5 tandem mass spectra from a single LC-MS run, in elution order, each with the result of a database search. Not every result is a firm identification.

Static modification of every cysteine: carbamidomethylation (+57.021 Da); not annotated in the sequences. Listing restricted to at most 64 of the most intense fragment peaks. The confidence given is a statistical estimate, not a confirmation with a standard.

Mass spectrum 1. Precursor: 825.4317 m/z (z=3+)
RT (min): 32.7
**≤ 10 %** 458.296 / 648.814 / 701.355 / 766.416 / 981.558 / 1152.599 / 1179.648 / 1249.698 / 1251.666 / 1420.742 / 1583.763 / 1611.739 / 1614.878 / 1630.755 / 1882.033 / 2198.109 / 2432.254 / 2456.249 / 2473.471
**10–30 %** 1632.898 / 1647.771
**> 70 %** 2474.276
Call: FRECHLANVPAHAVITRPETR
Certainty: 60%
Next best: anything else (confidence 40%)
Fragment assignments:
1179.648 y10
1614.878 y15-NH3
1882.033 y17
2474.276 parent

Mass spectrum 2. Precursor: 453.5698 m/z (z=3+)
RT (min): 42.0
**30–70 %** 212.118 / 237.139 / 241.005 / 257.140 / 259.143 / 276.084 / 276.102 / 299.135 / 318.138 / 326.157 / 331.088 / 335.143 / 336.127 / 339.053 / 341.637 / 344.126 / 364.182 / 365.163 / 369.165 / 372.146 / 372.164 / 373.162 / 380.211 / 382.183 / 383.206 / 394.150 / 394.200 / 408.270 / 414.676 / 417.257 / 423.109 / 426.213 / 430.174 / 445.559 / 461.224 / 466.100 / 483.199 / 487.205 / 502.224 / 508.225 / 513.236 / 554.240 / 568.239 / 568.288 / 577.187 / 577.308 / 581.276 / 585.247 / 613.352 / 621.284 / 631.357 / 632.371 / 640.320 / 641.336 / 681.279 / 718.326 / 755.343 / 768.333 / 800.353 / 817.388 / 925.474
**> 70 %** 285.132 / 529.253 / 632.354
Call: HFPFAQSHFLK
Certainty: 90%
Formula: C67H91N17O14 | Calculated monoisotopic mass: 1357.6931 Da | Intensity explained: 14% | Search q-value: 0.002
Fragment assignments:
257.140 a2
285.132 b2
364.182 b3-H2O
380.211 y6^2
382.183 b3
529.253 b4
613.352 y5-H2O
631.357 y5

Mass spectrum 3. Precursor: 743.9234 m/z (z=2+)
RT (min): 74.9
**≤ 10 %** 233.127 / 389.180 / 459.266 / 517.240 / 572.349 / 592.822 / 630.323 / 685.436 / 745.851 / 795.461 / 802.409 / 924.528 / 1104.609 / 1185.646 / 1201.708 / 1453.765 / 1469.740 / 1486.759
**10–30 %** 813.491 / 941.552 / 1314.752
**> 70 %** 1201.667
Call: TAIPYQQLLGLNR
Certainty: 99%
Formula: C67H111N19O19 | Calculated monoisotopic mass: 1485.8304 Da | Intensity explained: 93% | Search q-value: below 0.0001
Fragment assignments:
389.180 internal PYQ
459.266 y4
517.240 internal PYQQ
572.349 y5
592.822 y10-NH3^2
630.323 internal PYQQL
685.436 y6
802.409 b7
813.491 y7
924.528 y8-NH3
941.552 y8
1104.609 y9
1201.667 y10
1314.752 y11

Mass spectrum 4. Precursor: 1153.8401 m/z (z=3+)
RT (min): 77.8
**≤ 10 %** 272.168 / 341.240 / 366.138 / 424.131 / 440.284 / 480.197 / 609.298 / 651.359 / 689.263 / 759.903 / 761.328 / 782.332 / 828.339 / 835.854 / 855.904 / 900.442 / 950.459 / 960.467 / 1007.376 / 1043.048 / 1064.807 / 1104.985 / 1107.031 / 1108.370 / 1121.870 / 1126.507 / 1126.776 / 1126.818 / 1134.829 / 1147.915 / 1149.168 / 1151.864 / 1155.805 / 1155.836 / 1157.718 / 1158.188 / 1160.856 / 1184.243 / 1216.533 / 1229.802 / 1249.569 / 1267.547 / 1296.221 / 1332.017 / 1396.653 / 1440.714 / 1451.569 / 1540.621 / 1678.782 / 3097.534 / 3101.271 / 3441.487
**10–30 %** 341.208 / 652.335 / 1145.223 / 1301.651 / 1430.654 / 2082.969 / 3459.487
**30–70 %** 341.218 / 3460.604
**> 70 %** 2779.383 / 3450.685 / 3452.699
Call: ETTGCNDDQDLQYLQTM[Oxidation]EPQCFDLTVPPK
Certainty: 60%
Next best: anything else (confidence 40%)
Fragment assignments:
341.218 y3
440.284 y4
960.467 y16^2
1301.651 y11
1678.782 y14
2082.969 y17
3101.271 b26-H2O
3459.487 parent

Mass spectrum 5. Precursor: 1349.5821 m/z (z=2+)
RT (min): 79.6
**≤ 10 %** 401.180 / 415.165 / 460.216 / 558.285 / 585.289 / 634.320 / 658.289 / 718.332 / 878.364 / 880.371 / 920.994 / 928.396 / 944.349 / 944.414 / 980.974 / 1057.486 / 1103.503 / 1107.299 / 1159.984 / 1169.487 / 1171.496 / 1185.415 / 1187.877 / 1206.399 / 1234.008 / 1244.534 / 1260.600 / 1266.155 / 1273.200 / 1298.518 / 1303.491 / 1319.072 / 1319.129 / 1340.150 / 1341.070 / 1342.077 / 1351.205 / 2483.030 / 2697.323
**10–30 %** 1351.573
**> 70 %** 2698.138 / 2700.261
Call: SQFPESWM[Oxidation]WEDTTLPECPAQDK
Certainty: 90%
Formula: C118H168N28O41S2 | Calculated monoisotopic mass: 2697.1363 Da | Intensity explained: 47% | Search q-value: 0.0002
Fragment assignments:
460.216 b4
558.285 y5
658.289 b6-H2O
718.332 y6
944.414 y8
1057.486 y9
1159.984 y19-NH3^2
1341.070 parent-NH3^2
2483.030 y20
2698.138 parent

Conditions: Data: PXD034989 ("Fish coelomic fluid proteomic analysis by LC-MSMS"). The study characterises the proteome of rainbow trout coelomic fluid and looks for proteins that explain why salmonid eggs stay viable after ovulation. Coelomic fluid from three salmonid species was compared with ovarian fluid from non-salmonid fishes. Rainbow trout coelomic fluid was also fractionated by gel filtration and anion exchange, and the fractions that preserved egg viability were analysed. Digestion protease: trypsin. Instrument of acquisition: timsTOF Pro.